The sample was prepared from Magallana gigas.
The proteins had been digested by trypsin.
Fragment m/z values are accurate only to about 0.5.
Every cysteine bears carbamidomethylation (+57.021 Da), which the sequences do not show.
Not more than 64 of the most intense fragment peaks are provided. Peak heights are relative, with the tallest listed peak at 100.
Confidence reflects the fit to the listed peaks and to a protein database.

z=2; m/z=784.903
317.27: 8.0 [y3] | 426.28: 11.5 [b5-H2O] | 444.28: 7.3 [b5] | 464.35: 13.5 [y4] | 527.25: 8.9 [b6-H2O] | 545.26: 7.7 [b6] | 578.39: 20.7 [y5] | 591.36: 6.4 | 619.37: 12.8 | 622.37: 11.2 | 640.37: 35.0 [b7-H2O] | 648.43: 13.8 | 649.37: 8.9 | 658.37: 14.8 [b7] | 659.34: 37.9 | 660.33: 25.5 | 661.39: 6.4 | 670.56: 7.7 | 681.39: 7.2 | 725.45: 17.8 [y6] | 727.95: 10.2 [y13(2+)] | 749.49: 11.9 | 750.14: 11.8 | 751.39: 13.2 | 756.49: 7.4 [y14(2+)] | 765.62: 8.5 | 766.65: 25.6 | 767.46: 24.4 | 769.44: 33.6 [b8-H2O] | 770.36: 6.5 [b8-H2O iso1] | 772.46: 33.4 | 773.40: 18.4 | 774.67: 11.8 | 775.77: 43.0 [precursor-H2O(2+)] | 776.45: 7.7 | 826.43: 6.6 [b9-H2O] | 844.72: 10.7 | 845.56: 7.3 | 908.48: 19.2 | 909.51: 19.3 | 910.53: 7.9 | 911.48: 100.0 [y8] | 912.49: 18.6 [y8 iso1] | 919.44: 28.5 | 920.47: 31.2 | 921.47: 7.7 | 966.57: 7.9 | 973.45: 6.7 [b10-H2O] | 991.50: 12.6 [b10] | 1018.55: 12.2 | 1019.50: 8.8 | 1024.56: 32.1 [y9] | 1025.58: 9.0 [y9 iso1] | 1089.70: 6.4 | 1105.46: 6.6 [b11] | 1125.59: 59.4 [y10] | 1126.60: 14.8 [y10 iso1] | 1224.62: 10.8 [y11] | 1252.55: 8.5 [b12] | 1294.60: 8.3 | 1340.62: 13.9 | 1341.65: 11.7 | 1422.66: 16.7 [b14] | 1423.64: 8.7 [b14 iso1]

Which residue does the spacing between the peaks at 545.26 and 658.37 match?
It works out to 113.11, which fits leucine or isoleucine (L/I) (residue mass 113.08).

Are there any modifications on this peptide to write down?
The answer is no.

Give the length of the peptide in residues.
The peptide is 15 residues long.

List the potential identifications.
GGTEVTIEGFNFGIK - confident

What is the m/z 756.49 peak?
The ion y14(2+) accounts for m/z 756.49: the last 14 residues (GTEVTIEGFNFGIK), charge 2+.